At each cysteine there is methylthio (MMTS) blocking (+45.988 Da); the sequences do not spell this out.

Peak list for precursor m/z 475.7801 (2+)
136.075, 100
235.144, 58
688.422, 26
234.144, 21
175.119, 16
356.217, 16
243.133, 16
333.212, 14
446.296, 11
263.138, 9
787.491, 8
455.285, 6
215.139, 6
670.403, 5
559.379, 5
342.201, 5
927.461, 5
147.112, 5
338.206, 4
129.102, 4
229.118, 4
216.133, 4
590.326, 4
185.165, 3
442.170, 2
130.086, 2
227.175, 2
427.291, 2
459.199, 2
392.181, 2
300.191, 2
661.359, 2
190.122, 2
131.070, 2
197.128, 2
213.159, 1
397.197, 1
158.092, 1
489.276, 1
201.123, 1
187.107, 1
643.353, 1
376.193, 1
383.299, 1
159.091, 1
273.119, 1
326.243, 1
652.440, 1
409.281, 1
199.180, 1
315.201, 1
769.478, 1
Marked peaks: y_1 +K (147.11), y_2 +S (234.14), y_3 +V (333.21), y_4 +L (446.30), y_5 +I (559.38), y_6 +E (688.42), y_7 +V (787.49), b_2 +YV (263.14), b_3 +E (392.18), y_1-H2O (129.10), y_1-NH3 (130.09), y_2-H2O (216.13), y_3-H2O (315.20), y_4-NH3^2+ (215.14), y_7-H2O (769.48), a_2 (235.14), int(LV-CO) (185.17), int(VS) (187.11), int(IL-CO) (199.18), int(VE-CO) (201.12), int(LV) (213.16), int(IL) (227.18), int(VE) (229.12), int(EI) (243.13), int(LVS) (300.19), int(ILV) (326.24), int(EIL-H2O) (338.21), int(VEI) (342.20), int(EIL) (356.22), int(VEIL) (455.29), Y immonium (136.08)
Ranked matches:
#1 YVEILVSK [0.99]
Modifications: none
Calculated monoisotopic mass: 949.5484 Da
Error: -2.9 ppm
Explained intensity: 86%
Protein match: Stomatal closure-related actin-binding protein 1 (AXG93_402s1170, A0A176WCP6)
Neutral mass: 949.546 Da
Order not fixed by the main ion series: none

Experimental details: The origin of the sample is Marchantia polymorpha. The proteins underwent trypsin digestion. For these measurements the instrument was Orbitrap Exploris 480 and fragmentation was done by HCD.